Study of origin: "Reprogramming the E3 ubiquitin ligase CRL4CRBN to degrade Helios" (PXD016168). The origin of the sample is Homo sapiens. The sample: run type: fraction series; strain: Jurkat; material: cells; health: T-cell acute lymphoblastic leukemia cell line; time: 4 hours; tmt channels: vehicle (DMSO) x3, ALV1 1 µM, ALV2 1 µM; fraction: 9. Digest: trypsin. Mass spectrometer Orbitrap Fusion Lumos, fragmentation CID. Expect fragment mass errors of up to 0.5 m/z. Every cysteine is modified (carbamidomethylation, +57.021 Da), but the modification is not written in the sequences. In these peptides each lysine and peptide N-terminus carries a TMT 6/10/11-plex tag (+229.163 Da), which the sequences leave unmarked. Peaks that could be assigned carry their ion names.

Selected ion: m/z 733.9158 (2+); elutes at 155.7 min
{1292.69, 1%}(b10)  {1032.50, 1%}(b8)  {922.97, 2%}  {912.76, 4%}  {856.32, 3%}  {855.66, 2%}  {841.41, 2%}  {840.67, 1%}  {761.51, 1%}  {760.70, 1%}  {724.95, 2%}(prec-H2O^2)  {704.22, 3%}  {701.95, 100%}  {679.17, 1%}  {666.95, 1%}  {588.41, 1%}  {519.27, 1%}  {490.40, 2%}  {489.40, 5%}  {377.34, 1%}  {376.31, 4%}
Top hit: EM[Oxidation]LSVGLGFLR [fairly confident, 90%]
Modified residues: oxidation on M2 | Share of listed intensity explained: 3% | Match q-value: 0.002